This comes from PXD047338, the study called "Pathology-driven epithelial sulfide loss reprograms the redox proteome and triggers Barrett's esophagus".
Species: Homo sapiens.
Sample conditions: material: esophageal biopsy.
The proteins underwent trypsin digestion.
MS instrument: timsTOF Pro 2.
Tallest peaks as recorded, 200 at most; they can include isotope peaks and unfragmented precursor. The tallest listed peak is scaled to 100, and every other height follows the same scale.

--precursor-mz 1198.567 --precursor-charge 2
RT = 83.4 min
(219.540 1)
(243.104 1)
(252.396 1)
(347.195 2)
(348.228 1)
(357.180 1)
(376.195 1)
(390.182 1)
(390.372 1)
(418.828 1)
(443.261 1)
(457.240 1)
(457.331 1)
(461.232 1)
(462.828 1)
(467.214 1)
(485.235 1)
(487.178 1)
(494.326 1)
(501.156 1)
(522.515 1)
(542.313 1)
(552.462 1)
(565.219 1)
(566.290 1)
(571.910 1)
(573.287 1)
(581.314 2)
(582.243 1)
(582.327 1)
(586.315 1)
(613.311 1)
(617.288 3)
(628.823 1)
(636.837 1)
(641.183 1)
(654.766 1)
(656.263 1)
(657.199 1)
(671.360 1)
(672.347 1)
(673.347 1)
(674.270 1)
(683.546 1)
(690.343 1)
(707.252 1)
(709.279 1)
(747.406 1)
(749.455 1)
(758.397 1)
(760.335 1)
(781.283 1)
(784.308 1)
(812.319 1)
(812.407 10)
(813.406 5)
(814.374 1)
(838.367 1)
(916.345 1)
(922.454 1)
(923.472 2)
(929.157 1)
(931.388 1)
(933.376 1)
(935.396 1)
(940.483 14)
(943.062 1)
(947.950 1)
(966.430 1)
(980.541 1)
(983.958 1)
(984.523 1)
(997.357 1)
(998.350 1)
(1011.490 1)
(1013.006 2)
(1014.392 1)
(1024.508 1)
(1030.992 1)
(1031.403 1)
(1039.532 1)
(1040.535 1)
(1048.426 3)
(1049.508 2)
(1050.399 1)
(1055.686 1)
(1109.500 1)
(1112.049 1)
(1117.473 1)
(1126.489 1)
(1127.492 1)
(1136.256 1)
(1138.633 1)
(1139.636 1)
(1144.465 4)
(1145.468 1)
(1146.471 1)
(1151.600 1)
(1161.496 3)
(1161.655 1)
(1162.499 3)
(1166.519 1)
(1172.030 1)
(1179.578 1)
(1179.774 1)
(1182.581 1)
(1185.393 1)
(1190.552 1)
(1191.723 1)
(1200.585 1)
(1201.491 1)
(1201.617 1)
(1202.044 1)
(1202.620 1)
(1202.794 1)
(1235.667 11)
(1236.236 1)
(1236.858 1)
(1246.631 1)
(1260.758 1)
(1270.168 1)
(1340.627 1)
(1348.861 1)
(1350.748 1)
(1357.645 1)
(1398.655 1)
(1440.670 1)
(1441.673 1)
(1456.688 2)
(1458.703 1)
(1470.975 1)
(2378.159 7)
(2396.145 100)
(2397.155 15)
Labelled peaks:
812.407,y8
940.483,y9 +Q
1039.532,y10 +V
1235.667,y12 +PV
1011.490,y19++
617.288,b6
933.376,b9 +SDN
1048.426,b10 +D
1161.496,b11 +L
1357.645,b13 +PV
1456.688,b14 +V
922.454,y9-H2O
357.180,b4-H2O
485.235,b5-H2O
916.345,b9-NH3
1031.403,b10-NH3
1144.465,b11-NH3
2396.145,p
813.406,y8 iso1
1040.535,y10 iso1
1145.468,b11-NH3 iso1
1146.471,b11-NH3 iso2
1162.499,b11 iso1
2397.155,p iso1
Peptide call: SSSIQNSDNDLPVVQGSSSFSLK
Confidence: 90%
Mods: none | Backbone bonds with an ion: 8 of 22 | Observed mass: 2395.119 Da | Peptide ends: one end was not made by the enzyme